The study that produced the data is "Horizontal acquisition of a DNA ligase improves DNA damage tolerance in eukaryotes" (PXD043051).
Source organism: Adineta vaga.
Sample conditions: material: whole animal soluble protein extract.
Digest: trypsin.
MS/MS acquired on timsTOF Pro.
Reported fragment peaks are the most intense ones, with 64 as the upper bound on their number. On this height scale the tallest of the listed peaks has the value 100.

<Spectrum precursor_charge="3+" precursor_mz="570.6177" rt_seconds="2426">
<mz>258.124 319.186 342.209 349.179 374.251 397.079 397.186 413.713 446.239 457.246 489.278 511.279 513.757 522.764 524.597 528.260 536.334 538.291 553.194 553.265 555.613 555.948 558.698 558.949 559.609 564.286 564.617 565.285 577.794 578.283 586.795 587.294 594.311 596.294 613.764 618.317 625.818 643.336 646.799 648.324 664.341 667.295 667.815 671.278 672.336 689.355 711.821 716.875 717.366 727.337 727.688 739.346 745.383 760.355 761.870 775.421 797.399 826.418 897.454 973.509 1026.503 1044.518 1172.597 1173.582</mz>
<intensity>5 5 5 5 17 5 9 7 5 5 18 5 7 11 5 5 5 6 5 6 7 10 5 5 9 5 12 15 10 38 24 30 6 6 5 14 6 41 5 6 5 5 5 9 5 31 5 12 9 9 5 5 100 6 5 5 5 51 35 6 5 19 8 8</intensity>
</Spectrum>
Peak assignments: 374.251 y3 +AKR; 489.278 y4 +D; 618.317 y5 +E; 689.355 y6 +A; 826.418 y7 +H; 413.713 y7++; 897.454 y8 +A; 1044.518 y9 +F; 522.764 y9++; 586.795 y10++ +Q; 643.336 y11++ +I; 716.875 y12++ +F; 745.383 y13++ +G; 672.336 y6-NH3; 1026.503 y9-H2O; 513.757 y9-H2O++; 577.794 y10-H2O++; 578.283 y10-NH3++; 564.617 prec-H2O+++; 446.239 internal GFIQ; 587.294 y10++ 13C
Peptide call: GYGFIQFAHAEDAKR [0.99]
Modified residues: none
Monoisotopic mass: 1708.8322 Da
Error: -0.5 ppm
Cleavages seen: 11 of 14
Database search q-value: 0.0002
Measured neutral mass: 1708.831 Da
Order not fixed by the main ion series: G1-Y2, A13-R15